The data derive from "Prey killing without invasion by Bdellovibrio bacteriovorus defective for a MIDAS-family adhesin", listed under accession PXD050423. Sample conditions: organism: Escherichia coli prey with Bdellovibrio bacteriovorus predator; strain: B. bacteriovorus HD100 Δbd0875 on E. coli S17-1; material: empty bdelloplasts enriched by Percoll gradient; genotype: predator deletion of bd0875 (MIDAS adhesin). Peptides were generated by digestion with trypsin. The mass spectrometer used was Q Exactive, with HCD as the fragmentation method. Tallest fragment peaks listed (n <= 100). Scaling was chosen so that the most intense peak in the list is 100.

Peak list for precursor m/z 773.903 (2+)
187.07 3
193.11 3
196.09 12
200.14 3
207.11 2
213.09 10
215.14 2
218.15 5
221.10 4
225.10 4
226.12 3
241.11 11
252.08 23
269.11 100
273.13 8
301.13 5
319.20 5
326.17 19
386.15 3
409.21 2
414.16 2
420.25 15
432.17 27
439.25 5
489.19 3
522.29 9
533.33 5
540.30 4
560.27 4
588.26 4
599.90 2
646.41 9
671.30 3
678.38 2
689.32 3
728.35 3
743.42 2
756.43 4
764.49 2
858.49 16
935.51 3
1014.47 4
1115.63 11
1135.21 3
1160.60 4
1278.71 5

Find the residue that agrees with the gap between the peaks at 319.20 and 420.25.
The spacing of 101.05 matches threonine (T), whose residue mass is 101.05.

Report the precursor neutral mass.
A neutral mass of 1545.791 Da follows from (m/z − 1.00728) × 2.

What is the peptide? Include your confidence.
- MHYGVTPDLLTTAK | confident

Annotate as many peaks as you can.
[(200.14, "y2-18"), (213.09, "PD internal"), (215.14, "LT internal"), (218.15, "y2"), (241.11, "a2"), (269.11, "b2"), (273.13, "HY-28 internal"), (301.13, "HY internal"), (319.20, "y3"), (326.17, "PDL internal"), (414.16, "b3-18"), (420.25, "y4"), (432.17, "b3"), (439.25, "PDLL internal"), (489.19, "b4"), (533.33, "y5"), (540.30, "PDLLT internal"), (560.27, "a5"), (588.26, "b5"), (646.41, "y6"), (671.30, "b6-18"), (858.49, "y8"), (1014.47, "b9"), (1115.63, "y11")]

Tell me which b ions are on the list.
b2, b3, b4, b5 and b9.

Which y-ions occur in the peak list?
y2, y3, y4, y5, y6, y8 and y11.

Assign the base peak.
mz=269.11; ion=b2; description=the first 2 residues (MH), charge 1+

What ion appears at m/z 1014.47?
At m/z 1014.47: b9, corresponding to the first 9 residues (MHYGVTPDL), charge 1+.